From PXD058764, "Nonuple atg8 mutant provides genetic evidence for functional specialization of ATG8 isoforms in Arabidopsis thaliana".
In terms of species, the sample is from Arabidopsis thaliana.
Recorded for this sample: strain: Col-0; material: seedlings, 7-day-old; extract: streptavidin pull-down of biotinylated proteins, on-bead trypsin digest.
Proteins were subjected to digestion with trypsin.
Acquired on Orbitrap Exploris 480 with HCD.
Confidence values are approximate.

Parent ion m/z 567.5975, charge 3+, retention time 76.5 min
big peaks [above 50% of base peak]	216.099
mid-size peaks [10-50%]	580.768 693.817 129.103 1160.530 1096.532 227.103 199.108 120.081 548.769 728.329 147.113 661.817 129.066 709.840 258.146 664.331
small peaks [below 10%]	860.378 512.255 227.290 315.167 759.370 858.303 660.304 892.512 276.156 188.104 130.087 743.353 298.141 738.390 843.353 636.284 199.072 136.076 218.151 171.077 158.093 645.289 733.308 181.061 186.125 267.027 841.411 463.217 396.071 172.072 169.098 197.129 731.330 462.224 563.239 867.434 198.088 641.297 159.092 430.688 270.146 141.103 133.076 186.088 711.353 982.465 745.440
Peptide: none found
Neutral mass: 1699.771 Da